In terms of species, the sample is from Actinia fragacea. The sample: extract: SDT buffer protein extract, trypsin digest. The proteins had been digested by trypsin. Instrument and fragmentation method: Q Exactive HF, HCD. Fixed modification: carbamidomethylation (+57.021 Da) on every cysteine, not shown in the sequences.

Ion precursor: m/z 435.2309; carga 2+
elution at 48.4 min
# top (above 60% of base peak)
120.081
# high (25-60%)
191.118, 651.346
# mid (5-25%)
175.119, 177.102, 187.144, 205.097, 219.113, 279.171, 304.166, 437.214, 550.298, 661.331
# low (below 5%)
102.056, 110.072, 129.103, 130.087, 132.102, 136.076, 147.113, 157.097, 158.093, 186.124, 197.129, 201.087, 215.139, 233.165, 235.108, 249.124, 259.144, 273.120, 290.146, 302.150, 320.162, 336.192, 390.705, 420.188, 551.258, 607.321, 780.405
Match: AFTLFDR
Estimated probability: 0.99
Modified residues: none | Chemical formula: C41H60N10O11 | Precursor mass error: +3.4 ppm | Share of listed intensity explained: 74% | Bonds covered: 5 of 6 | Measured neutral mass: 868.447 Da
Annotation: y(1) at 175.119, y(2) at 290.146, y(3) at 437.214, y(4) at 550.298, y(5) at 651.346, b(2) at 219.113, b(3) at 320.162, y(1)-NH3 at 158.093, y(2)-NH3 at 273.120, y(3)-NH3 at 420.188, y(6)-H2O at 780.405, y(6)-H2O++ at 390.705, b(3)-H2O at 302.150, a(2) at 191.118, int. TL-CO at 187.144, int. TL-H2O at 197.129, int. TL at 215.139, int. FT at 249.124, imm F at 120.081